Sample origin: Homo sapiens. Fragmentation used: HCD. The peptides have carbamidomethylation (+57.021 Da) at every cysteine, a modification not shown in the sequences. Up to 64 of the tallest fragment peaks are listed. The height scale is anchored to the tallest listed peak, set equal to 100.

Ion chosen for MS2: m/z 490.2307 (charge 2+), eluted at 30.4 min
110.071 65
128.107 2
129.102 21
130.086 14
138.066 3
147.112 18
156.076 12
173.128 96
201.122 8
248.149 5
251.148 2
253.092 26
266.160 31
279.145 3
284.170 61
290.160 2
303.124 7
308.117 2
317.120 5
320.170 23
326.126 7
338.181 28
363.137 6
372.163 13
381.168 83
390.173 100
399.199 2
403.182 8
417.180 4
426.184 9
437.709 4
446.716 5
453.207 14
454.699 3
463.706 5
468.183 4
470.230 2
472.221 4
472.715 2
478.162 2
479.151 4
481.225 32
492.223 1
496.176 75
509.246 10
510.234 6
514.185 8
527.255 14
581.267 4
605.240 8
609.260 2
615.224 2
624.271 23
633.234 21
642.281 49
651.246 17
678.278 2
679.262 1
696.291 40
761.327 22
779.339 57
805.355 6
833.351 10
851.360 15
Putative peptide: SIHDQDHK [99%]
Mods: none; Calculated monoisotopic mass: 978.4519 Da; Share of listed intensity explained: 84%; Order not fixed by the main ion series: none
Peak annotations: imm(H) (110.071); y1-H2O (129.102); y1-NH3 (130.086); y1 (147.112); a2 (173.128); b2 (201.122); int IH (251.148); int HD (253.092); y2-H2O (266.160); y2 (284.170); b3-H2O (320.170); b3 (338.181); y6-H2O++ (381.168); y6++ (390.173); y3 (399.199); b7++ (417.180); y7-H2O++ (437.709); y7++ (446.716); b4 (453.207); precursor-H2O++ (481.225); int HDQD (496.176); y4-H2O (509.246); y4-NH3 (510.234); y4 (527.255); b5 (581.267); y5-H2O (624.271); y5 (642.281); b6-H2O (678.278); b6-NH3 (679.262); b6 (696.291); y6-H2O (761.327); y6 (779.339); a7 (805.355); b7 (833.351)